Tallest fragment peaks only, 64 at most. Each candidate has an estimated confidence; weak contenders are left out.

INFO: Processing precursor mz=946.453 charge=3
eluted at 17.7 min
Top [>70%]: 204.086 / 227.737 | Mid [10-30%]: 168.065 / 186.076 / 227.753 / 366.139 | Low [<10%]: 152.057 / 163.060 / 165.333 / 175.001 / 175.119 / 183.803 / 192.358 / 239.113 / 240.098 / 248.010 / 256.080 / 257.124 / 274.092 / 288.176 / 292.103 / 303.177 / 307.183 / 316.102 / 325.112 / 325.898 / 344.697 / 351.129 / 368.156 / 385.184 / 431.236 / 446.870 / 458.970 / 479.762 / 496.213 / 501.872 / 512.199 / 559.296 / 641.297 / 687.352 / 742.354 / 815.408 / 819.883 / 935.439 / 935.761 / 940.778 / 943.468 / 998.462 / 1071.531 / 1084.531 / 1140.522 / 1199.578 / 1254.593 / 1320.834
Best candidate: YPPQQQQQQQQQQQQQQQQQQR
How sure: probable, 90%
Mods: none
Elemental formula: C115H181N43O42
Bond coverage: 12 of 21
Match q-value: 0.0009
Neutral mass: 2836.337 Da
Peak assignments:
175.119 → y1+
303.177 → y2+
431.236 → y3+
559.296 → y4+
687.352 → y5+
742.354 → b6+
815.408 → y6+
940.778 → p-NH3+++
943.468 → y7+
998.462 → b8+
1071.531 → y8+
1199.578 → y9+
1254.593 → b10+

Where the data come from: The proteins underwent trypsin digestion. Fragmentation mode: HCD.